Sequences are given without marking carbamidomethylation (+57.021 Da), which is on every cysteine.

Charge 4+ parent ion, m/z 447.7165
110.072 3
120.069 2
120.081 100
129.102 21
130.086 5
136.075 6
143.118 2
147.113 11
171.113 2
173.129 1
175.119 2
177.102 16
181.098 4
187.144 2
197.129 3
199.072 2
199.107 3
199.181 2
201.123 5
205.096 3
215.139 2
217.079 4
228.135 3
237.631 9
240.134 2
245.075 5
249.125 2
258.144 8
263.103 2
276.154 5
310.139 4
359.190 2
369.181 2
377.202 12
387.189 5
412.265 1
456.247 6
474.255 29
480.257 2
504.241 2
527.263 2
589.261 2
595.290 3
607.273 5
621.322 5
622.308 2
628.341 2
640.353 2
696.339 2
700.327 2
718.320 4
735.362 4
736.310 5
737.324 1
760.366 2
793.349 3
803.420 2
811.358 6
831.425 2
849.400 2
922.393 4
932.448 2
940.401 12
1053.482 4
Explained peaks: imm. F 120.08, y1-18 129.10, y1-17 130.09, y1 147.11, internal PT-28 171.11, a2 177.10, internal PT-18 181.10, internal DT-18 199.07, internal PT 199.11, b2 205.10, internal DT 217.08, internal LN 228.14, y4(2+) 237.63, internal DE 245.08, y2-18 258.14, internal FD 263.10, y2 276.15, y3-18 359.19, y3 377.20, y4-18 456.25, y4 474.26, b4 480.26, internal ELNF 504.24, b5 595.29, y5 621.32, b6 696.34, y6 735.36, b7-18 793.35, b7 811.36, y7-17 831.43, b8-18 922.39, b8 940.40, b9 1053.48
First choice: GFKFDTDELNFPTEK
Confidence: 0.99
Modifications: none
Molecular formula: C82H118N18O27
Calculated mass: 1786.8414 Da
Precursor mass error: -2.5 ppm
Intensity explained: 79%
Cleavages seen: 12 of 14
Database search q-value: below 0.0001
Measured neutral mass: 1786.837 Da
Stretches of unproven order: G1-F2, K3-F4

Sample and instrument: The study covers Homo sapiens and Mus musculus. The digestion used trypsin. The fragmentation method was HCD.